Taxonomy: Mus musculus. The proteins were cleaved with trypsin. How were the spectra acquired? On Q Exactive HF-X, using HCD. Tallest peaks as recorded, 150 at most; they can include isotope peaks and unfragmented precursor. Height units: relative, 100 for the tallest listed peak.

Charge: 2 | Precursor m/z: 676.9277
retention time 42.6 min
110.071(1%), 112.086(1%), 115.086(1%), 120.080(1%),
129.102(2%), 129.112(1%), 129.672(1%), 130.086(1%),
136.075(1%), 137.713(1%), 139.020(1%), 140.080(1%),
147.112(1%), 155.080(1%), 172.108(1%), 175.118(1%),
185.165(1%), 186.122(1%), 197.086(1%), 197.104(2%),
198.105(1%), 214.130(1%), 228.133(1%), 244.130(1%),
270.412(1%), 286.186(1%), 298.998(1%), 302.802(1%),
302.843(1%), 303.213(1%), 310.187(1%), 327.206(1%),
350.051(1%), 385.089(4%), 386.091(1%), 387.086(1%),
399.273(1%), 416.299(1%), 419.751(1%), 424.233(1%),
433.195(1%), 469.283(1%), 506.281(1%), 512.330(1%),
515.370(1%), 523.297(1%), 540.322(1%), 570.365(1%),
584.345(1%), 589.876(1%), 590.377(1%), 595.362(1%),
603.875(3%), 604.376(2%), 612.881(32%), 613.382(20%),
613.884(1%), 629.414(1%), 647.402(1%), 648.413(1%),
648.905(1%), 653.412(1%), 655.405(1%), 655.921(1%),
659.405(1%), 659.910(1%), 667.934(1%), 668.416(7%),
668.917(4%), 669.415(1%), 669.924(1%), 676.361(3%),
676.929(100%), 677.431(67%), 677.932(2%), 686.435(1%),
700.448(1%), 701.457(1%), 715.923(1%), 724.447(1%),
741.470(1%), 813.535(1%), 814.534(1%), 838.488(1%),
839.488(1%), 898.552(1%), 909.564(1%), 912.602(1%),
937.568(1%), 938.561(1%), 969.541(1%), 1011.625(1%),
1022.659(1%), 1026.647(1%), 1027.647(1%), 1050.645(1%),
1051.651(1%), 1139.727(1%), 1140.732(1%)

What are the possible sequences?
GRLNVLANVIRK, probability 99%

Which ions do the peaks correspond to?
112.086 imm. R-NH3, 129.102 y1-H2O, 129.112 imm. R, 130.086 y1-NH3, 147.112 y1, 197.104 b2-NH3, 198.105 b2-NH3 isotope, 214.130 b2, 286.186 y2-NH3, 303.213 y2, 310.187 b3-NH3, 327.206 b6++, 399.273 y3-NH3, 416.299 y3, 419.751 b8++, 424.233 b4-NH3, 469.283 b9++, 512.330 a5, 515.370 y4, 523.297 b5-NH3, 540.322 b5, 570.365 y10++, 595.362 b11-NH3++, 603.875 b11++, 604.376 b11++ isotope, 629.414 y5, 648.413 y11++, 653.412 b6, 667.934 parent-H2O++, 668.416 parent-NH3++, 668.917 parent-NH3++ isotope, 669.415 parent-NH3++ 2nd isotope, 676.929 parent++, 677.431 parent++ isotope, 677.932 parent++ 2nd isotope, 700.448 y6, 701.457 y6 isotope, 724.447 b7, 813.535 y7, 814.534 y7 isotope, 838.488 b8, 839.488 b8 isotope, 909.564 a9, 912.602 y8, 937.568 b9, 1026.647 y9, 1027.647 y9 isotope, 1050.645 b10, 1051.651 b10 isotope, 1139.727 y10, 1140.732 y10 isotope

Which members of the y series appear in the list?
y1, y2, y3, y4, y5, y6, y7, y8, y9, y10 and y11.

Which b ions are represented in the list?
b2, b5, b6, b7, b8, b9, b10 and b11.

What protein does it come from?
2-oxoglutarate dehydrogenase complex component E1 (Ogdh, Q60597), residues 313 to 324; number of other genes with the same peptide: 1.

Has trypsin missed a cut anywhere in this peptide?
2, after R2 and R11.